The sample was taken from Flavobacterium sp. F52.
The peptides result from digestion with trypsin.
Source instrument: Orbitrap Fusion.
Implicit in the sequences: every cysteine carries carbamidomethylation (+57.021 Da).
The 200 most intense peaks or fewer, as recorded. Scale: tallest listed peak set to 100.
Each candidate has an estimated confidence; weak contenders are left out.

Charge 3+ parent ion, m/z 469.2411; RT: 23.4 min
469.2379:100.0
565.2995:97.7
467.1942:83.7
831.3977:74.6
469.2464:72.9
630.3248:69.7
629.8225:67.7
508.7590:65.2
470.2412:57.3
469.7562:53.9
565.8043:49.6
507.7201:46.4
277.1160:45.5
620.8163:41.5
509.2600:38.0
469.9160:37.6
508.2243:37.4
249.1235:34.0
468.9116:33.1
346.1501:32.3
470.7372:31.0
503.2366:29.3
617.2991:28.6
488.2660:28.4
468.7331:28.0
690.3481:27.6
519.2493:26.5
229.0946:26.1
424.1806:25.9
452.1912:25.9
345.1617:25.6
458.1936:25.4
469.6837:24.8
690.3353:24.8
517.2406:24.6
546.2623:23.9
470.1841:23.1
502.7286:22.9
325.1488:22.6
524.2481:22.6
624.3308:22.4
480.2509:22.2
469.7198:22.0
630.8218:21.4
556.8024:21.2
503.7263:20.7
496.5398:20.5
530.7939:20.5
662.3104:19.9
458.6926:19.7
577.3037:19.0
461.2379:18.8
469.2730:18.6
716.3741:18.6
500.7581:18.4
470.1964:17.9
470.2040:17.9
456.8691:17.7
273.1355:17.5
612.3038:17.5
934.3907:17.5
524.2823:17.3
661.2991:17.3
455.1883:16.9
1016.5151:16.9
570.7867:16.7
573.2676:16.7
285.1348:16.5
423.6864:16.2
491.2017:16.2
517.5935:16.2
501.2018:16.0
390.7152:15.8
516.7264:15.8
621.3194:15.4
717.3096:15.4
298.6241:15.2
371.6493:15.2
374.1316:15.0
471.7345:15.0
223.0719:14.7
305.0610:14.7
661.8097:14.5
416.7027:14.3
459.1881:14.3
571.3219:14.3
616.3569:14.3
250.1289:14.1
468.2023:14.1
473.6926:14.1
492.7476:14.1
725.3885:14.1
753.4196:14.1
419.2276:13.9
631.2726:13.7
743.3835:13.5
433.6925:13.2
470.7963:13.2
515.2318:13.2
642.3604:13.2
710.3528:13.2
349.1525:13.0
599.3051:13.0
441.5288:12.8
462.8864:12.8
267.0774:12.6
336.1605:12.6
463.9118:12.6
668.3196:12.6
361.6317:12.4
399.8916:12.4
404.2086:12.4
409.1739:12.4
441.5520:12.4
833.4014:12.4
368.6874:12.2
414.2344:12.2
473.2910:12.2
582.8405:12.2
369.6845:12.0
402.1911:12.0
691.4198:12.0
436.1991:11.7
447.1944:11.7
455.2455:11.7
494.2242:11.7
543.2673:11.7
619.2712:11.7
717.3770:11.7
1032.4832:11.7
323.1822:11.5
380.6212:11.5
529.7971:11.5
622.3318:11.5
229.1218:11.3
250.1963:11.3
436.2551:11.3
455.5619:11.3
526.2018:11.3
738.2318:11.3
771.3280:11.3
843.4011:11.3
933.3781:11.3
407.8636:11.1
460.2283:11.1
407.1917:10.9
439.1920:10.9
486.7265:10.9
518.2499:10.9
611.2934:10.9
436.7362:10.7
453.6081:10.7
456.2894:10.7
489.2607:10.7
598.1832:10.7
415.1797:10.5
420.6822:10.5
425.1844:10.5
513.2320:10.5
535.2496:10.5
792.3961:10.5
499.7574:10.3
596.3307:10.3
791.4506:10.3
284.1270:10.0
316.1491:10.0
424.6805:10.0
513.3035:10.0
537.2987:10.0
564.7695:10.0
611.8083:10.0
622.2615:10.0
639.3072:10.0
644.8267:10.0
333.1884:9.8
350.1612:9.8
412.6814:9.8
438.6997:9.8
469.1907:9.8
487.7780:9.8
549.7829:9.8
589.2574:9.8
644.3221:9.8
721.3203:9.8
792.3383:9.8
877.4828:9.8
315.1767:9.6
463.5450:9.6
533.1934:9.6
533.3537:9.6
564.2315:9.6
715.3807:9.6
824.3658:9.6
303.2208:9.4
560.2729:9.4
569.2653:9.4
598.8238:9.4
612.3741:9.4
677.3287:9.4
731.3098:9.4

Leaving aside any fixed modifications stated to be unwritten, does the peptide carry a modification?
No, there is none to report.

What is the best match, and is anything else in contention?
FELGKDVEFHGK [99%]

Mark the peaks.
249.12 → a2
250.13 → a2+i
277.12 → b2
323.18 → y3-H2O
407.19 → y7-H2O^2
414.23 → LGKD internal
469.24 → precursor^3
471.73 → y8-NH3^2
480.25 → y8^2
488.27 → y4
499.76 → y9-H2O^2
508.76 → y9^2
509.26 → y9^2+i
565.30 → y10^2
565.80 → y10^2+i
599.31 → y5-H2O
617.30 → y5
620.82 → y11-H2O^2
621.32 → y11-H2O^2+i
629.82 → y11^2
630.32 → y11^2+i
630.82 → y11^2+2i
690.35 → b6
716.37 → y6
717.38 → y6+i
831.40 → y7
1016.52 → y9

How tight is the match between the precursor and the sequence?
The error is -1.6 ppm, given a calculated m/z of 469.2419.

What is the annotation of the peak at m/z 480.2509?
The signal at m/z 480.2509 corresponds to y8^2, namely the last 8 residues (KDVEFHGK), charge 2+.